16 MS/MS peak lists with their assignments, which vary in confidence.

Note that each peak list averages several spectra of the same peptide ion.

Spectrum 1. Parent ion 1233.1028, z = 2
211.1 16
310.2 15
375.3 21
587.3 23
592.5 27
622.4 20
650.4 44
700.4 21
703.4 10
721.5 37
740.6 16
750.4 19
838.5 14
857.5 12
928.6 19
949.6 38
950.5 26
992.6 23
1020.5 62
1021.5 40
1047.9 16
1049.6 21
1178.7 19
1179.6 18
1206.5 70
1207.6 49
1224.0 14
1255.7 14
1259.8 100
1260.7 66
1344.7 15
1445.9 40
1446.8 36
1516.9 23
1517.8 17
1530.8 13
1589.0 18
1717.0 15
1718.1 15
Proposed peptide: HGEYYVEAAWPLGSAIEAVSSTK [0.90]
Share of listed intensity explained: 75%
Stretches of unproven order: H1-Y5, E7-A8, P11-L12, G13-I16, A18-K23
Peak annotations:
592.5 y6
721.5 y7
1049.6 y11
1259.8 y13
1445.9 y14
1516.9 y15
1717.0 y17
650.4 b5
949.6 b8
1020.5 b9
1206.5 b10
703.4 y7-18
622.4 a5
1178.7 a10
992.6 y10 or a9
1224.0 precursor-18^2+
950.5 b8 isotope
1021.5 b9 isotope
1207.6 b10 isotope
1260.7 y13 isotope
1446.8 y14 isotope
1517.8 y15 isotope
1718.1 y17 isotope

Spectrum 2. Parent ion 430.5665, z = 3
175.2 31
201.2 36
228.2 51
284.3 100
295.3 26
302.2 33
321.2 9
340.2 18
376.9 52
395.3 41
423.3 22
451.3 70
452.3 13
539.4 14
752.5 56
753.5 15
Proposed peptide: HLSLSPEIEHK [0.90]
Share of listed intensity explained: 57%
Stretches of unproven order: H1-L4, P6-E9, H10-K11
Peak annotations:
284.3 y2
752.5 y6
376.9 y6^2+
451.3 b4
321.2 b3-17
423.3 a4
452.3 b4 isotope
753.5 y6 isotope

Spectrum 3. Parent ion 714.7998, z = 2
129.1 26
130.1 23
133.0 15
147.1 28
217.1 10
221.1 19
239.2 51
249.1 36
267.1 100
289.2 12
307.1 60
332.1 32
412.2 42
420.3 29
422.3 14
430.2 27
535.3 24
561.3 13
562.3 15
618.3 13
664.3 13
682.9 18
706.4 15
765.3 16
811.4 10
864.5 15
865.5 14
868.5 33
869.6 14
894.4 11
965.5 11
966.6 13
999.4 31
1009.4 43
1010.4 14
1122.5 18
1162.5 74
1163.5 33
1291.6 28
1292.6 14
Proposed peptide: HEYMGFEDLC(cam)K [0.99]
Share of listed intensity explained: 79%
Stretches of unproven order: none
Peak annotations:
147.1 y1
307.1 y2
420.3 y3
535.3 y4
664.3 y5
811.4 y6
868.5 y7
999.4 y8
1162.5 y9
1291.6 y10
267.1 b2
430.2 b3
561.3 b4
618.3 b5
765.3 b6
894.4 b7
1009.4 b8
1122.5 b9
129.1 y1-18
289.2 y2-18
249.1 b2-18
412.2 b3-18
239.2 a2
869.6 y7 isotope
1010.4 b8 isotope
1163.5 y9 isotope
1292.6 y10 isotope

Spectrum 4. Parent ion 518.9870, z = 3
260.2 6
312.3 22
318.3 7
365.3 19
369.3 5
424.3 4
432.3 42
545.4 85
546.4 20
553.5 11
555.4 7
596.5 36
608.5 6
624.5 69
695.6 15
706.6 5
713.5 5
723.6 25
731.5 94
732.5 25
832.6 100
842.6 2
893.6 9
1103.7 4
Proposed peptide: KIPLTAVTSVIDGLK [0.99]
Share of listed intensity explained: 89%
Stretches of unproven order: K1-L4, S9-V10, D12-G13, L14-K15
Peak annotations:
260.2 y2
432.3 y4
545.4 y5
731.5 y7
832.6 y8
1103.7 y11
553.5 b5
624.5 b6
723.6 b7
713.5 y7-18
706.6 b7-17
893.6 b9-18
424.3 a4
596.5 a6
695.6 a7
546.4 y5 isotope
732.5 y7 isotope

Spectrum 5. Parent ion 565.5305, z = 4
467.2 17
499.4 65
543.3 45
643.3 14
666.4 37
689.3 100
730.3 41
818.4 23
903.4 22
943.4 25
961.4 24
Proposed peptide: KELDGAYHTIANQEEQASVR [0.60]
Peak annotations:
689.3 y6
818.4 y7
543.3 b5

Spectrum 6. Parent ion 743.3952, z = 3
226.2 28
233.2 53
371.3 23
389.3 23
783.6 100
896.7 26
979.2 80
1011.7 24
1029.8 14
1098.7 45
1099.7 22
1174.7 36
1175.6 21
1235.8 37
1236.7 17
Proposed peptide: GITPYANLYHSDLPLALQNK [0.90]
Share of listed intensity explained: 75%
Stretches of unproven order: G1-I2, P4-Y9, P14-L17, Q18-K20
Peak annotations:
389.3 y3
783.6 y7
896.7 y8
1011.7 y9
1098.7 y10
1235.8 y11
979.2 y17^2+
1029.8 y18^2+
371.3 y3-18
1099.7 y10 isotope
1236.7 y11 isotope

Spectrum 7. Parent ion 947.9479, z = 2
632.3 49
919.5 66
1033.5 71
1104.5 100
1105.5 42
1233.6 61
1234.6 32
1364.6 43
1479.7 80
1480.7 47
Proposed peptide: GQMVDMEANGTEGTTLLK [0.90]
Share of listed intensity explained: 100%
Stretches of unproven order: G1-V4, G10-E12, G13-K18
Peak annotations:
632.3 y6
919.5 y9
1033.5 y10
1104.5 y11
1233.6 y12
1364.6 y13
1479.7 y14
1105.5 y11 isotope
1234.6 y12 isotope
1480.7 y14 isotope

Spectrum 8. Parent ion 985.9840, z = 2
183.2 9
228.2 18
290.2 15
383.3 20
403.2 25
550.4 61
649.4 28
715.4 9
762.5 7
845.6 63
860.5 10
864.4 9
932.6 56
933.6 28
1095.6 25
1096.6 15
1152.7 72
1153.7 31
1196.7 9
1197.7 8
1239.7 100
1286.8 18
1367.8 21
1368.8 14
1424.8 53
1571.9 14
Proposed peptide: INGDFGQSGYSPVVFIDR [0.99]
Share of listed intensity explained: 91%
Stretches of unproven order: I1-N2, G3-D4, P12-V13, D17-R18
Peak annotations:
290.2 y2
403.2 y3
550.4 y4
649.4 y5
845.6 y7
932.6 y8
1095.6 y9
1152.7 y10
1239.7 y11
1367.8 y12
1424.8 y13
1571.9 y14
228.2 b2
383.3 b4-17
715.4 b7-17
933.6 y8 isotope
1096.6 y9 isotope
1153.7 y10 isotope
1368.8 y12 isotope

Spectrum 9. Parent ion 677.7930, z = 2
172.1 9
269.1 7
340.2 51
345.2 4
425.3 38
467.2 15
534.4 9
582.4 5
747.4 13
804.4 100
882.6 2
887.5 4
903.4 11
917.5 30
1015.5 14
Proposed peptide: GGGPALGFDSS(ph)PGR [0.65]; else GGGPALGFDS(ph)SPGR [0.20]
The peaks do not settle the modification site.
Peak annotations for the first candidate:
1015.5 y9
172.1 b3
269.1 b4
340.2 b5
747.4 y7-98
804.4 y8-98
917.5 y9-98
425.3 a6

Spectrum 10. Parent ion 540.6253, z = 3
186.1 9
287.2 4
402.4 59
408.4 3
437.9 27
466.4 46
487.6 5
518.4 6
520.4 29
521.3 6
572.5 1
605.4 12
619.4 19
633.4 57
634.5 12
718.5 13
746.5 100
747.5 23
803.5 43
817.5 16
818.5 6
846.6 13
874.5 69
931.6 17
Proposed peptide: HRPELLGAGAGGSLER [0.90]
Share of listed intensity explained: 79%
Stretches of unproven order: H1-E4, A8-G9, A10-R16
Peak annotations:
817.5 y9
874.5 y10
520.4 b4
633.4 b5
803.5 b7
931.6 b9
466.4 b9^2+
287.2 y2-17
605.4 a5
718.5 a6
846.6 a8
437.9 y10^2+ or b8^2+
746.5 y8 or b6
521.3 b4 isotope
634.5 b5 isotope
818.5 y9 isotope

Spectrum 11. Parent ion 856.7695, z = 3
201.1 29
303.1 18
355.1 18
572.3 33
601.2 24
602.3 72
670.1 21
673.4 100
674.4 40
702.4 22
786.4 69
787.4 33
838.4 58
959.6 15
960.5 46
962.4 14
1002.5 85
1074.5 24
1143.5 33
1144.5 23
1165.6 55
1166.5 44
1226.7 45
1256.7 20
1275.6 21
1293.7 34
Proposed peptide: IEHPQELINSIQ(deam)YSELAAEVQR [0.45]; else IEHPQELIN(deam)SIQYSELAAEVQR [0.35]
The peaks do not settle the modification site.
Peak annotations for the first candidate:
303.1 y2
602.3 y5
673.4 y6
786.4 y7
1002.5 y9
1165.6 y10
960.5 b8
1074.5 b9
702.4 b12^2+
1143.5 b10-18
1256.7 b11-18
674.4 y6 isotope
787.4 y7 isotope
1166.5 y10 isotope

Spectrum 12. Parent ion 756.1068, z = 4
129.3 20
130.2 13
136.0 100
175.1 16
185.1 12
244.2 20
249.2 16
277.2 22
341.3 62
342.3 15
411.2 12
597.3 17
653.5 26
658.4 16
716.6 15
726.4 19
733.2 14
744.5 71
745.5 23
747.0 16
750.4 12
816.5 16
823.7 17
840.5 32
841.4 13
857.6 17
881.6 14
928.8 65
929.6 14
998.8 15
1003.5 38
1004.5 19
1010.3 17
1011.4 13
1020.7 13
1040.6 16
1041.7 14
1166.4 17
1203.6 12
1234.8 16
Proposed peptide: HGTDWEGGYYPLTLHFSEDYPSKPPK [0.99]
Share of listed intensity explained: 58%
Stretches of unproven order: H1-D4, P11-L12, T13-L14, H15-D19, P21-K23, P25-K26
Peak annotations:
244.2 y2
341.3 y3
653.5 y6
816.5 y7
716.6 y12^2+
823.7 y14^2+
928.8 y16^2+
1010.3 y17^2+
411.2 b4
597.3 b5
726.4 b6
840.5 b8
1003.5 b9
1166.4 b10
129.3 y1-18
136.0 imm(Y)
841.4 b8 isotope
1004.5 b9 isotope

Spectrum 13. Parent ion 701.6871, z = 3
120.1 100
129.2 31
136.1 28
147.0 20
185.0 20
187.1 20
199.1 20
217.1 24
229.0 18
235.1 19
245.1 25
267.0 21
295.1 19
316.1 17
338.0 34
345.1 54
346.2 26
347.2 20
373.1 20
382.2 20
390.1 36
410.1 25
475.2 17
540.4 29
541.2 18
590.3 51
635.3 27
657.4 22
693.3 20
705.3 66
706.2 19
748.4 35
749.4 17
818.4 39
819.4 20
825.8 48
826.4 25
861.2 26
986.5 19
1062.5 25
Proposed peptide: FSM(ox)APFQ(deam)QYTDLLAKPTK [0.85]; else FSM(ox)APFQQ(deam)YTDLLAKPTK [0.05]
The peaks do not settle the modification site.
Share of listed intensity explained: 36%
Stretches of unproven order: F1-S2, P5-Q7, Q8-Y9, T10-L12, L13-K15, P16-T17
Peak annotations for the first candidate:
147.0 y1
345.1 y3
657.4 y6
986.5 y9
825.8 y14^2+
235.1 b2
382.2 b3
826.4 b7
129.2 y1-18
217.1 b2-18
120.1 imm(F)
136.1 imm(Y)

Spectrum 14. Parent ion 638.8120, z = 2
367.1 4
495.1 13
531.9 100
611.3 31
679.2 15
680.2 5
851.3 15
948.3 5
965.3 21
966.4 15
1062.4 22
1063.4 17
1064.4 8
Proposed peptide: ITPNGDGQPYSK [0.90]
Share of listed intensity explained: 79%
Stretches of unproven order: I1-T2, G5-D6, G7-K12
Peak annotations:
679.2 y6
851.3 y8
965.3 y9
1062.4 y10
531.9 y10^2+
948.3 y9-17
680.2 y6 isotope
966.4 y9 isotope
1063.4 y10 isotope

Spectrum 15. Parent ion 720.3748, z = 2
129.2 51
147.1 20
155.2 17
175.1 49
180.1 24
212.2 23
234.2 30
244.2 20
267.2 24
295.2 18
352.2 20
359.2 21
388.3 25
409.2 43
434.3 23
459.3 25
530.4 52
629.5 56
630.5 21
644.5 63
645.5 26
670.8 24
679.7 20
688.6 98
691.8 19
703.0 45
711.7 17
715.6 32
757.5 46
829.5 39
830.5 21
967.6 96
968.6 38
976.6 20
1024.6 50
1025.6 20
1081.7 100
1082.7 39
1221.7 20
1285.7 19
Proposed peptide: GPGM(ox)GGPLQVAAAAAR [0.99]
Share of listed intensity explained: 52%
Stretches of unproven order: P7-L8
Peak annotations:
175.1 y1
388.3 y4
459.3 y5
530.4 y6
629.5 y7
757.5 y8
967.6 y10
1024.6 y11
1081.7 y12
1285.7 y14
691.8 y15^2+
155.2 b2
212.2 b3
359.2 b4
711.7 precursor-18^2+
630.5 y7 isotope
968.6 y10 isotope
1025.6 y11 isotope
1082.7 y12 isotope

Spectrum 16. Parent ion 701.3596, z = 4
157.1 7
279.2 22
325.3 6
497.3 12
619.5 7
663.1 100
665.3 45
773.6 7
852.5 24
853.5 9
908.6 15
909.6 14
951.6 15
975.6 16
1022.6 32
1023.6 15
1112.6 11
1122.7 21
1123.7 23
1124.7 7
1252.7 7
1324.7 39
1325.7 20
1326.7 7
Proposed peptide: KPVGPEDEVAVMIIPDHQMLEAVER [0.90]
Share of listed intensity explained: 62%
Stretches of unproven order: K1-V3, G4-E8, V11-M12, P15-D16, Q18-R25
Peak annotations:
975.6 y8
1112.6 y9
1324.7 y11
663.1 y11^2+
325.3 b3
852.5 b8
951.6 b9
1022.6 b10
1252.7 b12
157.1 y1-18
853.5 b8 isotope
1023.6 b10 isotope
1325.7 y11 isotope

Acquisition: Origin (species): Zea mays. Fragmented by HCD. Fragment masses are of low resolution, good to about 0.5 m/z.